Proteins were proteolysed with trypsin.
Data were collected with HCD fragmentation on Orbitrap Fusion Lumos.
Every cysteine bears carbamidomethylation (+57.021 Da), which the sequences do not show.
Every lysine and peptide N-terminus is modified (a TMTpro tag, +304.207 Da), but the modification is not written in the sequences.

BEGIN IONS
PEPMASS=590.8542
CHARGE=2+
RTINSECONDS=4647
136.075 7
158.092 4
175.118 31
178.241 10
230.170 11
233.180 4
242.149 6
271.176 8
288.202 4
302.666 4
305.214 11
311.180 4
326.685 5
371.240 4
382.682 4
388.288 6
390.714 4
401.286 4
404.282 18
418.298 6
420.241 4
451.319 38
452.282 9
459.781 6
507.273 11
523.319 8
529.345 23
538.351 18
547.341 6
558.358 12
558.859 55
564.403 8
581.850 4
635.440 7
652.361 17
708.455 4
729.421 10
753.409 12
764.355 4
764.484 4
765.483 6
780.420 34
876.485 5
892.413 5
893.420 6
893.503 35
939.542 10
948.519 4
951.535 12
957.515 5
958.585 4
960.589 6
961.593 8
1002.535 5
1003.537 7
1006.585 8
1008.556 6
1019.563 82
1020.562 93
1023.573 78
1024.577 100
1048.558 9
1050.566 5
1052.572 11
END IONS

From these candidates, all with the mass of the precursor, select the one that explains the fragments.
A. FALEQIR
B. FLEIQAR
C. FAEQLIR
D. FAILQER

Candidate C. b and y ions that find a matching peak: 7 for A, 4 for B, 11 for C and 5 for D.

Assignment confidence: 0.99
Peak identities: y1 175.118, y2 288.202, y3 401.286, y4 529.345, y6 729.421, b1 452.282, b2 523.319, b3 652.361, b4 780.420, b5 893.503, b6 1006.585, y1-NH3 158.092, y2-NH3 271.176, b5-NH3 876.485, precursor-H2O^2+ 581.850, tag ion 305.214